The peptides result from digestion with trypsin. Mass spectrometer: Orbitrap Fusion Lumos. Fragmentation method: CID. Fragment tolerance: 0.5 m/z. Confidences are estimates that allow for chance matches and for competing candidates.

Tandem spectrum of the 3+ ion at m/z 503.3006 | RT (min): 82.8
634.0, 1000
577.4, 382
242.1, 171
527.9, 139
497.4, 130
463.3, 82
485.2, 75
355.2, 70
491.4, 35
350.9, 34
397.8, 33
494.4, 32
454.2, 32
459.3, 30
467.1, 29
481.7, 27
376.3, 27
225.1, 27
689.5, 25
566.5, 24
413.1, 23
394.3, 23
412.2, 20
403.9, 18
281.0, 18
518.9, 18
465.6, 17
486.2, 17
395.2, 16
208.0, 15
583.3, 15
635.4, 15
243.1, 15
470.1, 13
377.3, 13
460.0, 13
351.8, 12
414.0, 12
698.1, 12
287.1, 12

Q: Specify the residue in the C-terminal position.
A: K, that is, lysine.

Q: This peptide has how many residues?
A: Its length is 11 residues.

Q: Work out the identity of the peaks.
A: 376.3 -> y1 +K(tmt) | 463.3 -> y6²⁺ | 527.9 -> y7²⁺ +E | 577.4 -> y8²⁺ +V | 634.0 -> y9²⁺ +I | 242.1 -> b2 +LQ | 355.2 -> b3 +I | 225.1 -> b2-NH3 | 497.4 -> prec-H2O³⁺

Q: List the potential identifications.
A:
  LQIVEMPLAHK(tmt) 0.99

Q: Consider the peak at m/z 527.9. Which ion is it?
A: The ion y7²⁺ accounts for m/z 527.9: the last 7 residues (EMPLAHK), charge 2+.

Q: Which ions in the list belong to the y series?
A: y1, y6, y7, y8 and y9.

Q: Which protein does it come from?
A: Serpin H1 (SERPINH1, P50454), residues 253 to 263.